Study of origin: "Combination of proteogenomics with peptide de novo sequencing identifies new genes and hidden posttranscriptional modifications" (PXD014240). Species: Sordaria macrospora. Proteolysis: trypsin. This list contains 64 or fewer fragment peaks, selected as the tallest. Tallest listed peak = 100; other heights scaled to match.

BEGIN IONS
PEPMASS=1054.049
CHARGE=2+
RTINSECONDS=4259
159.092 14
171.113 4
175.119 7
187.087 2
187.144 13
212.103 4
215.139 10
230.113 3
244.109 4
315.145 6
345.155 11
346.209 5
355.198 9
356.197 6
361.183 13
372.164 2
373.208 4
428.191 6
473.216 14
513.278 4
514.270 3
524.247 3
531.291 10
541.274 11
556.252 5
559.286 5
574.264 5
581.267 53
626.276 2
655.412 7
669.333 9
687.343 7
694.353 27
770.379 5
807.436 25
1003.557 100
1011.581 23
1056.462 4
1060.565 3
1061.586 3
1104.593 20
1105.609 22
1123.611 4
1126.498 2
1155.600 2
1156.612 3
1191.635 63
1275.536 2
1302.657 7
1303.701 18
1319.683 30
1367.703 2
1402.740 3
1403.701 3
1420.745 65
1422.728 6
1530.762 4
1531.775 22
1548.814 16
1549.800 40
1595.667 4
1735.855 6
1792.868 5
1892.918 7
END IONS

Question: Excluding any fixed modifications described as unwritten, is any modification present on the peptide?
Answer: Nope.

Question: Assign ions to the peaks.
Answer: 175.119 (y1 +R); 361.183 (y3 +GE); 524.247 (y4 +Y); 581.267 (y5 +G); 694.353 (y6 +L); 807.436 (y7 +L); 1003.557 (y9 +PV); 1191.635 (y11 +ST); 1319.683 (y12 +Q); 1420.745 (y13 +T); 1548.814 (y14 +Q); 215.139 (b2 +TI); 373.208 (b4 +TG); 559.286 (b5 +W); 687.343 (b6 +Q); 1302.657 (y12-NH3); 1402.740 (y13-H2O); 1531.775 (y14-NH3); 355.198 (b4-H2O); 541.274 (b5-H2O); 669.333 (b6-H2O); 770.379 (b7-H2O); 187.144 (a2); 531.291 (a5); 171.113 (int(LG)); 212.103 (int(QT-H2O)); 230.113 (int(QT)); 244.109 (int(GW)); 315.145 (int(WQ)); 345.155 (int(TGW)); 372.164 (int(GWQ)); 473.216 (int(TGWQ)); 159.092 (imm W)

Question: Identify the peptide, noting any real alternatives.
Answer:
  TITGWQTQSTPVLLGYGER, 99%